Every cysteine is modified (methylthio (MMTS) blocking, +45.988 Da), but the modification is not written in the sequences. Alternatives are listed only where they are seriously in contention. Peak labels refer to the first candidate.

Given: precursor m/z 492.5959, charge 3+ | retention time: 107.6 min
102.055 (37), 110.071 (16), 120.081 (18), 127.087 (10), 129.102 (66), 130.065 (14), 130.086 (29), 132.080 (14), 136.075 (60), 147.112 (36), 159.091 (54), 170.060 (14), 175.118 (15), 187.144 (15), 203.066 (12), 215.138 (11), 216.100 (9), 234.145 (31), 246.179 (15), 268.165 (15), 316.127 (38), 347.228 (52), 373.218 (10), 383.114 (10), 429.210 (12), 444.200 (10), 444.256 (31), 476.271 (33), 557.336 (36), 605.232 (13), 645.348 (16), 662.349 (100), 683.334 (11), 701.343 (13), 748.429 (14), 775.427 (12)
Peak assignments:
mz,ion
102.055,a1
129.102,y1-H2O
130.086,y1-NH3
147.112,y1
159.091,imm. W
234.145,y2
316.127,WE internal
347.228,y3
429.210,EIW internal
476.271,y4
662.349,y5
683.334,b6-H2O
701.343,b6
775.427,y6
Sequence: EKLSNEIWELSK, very high
Modified residues: none | Chemical formula: C66H106N16O22 | Precursor mass error: -0.6 ppm | Bonds covered: 6 of 11 | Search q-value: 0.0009 | Species: Saccharomyces cerevisiae | Observed mass: 1474.766 Da | Order taken from the database: E1-E6

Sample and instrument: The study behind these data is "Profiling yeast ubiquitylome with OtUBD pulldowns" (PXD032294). Organism(s): Saccharomyces cerevisiae. Sample conditions: material: whole cell lysate, affinity pulldown eluate; medium: YPD; time: mid-exponential phase. Protease for the digest: trypsin. The experiment used Q Exactive as its mass spectrometer.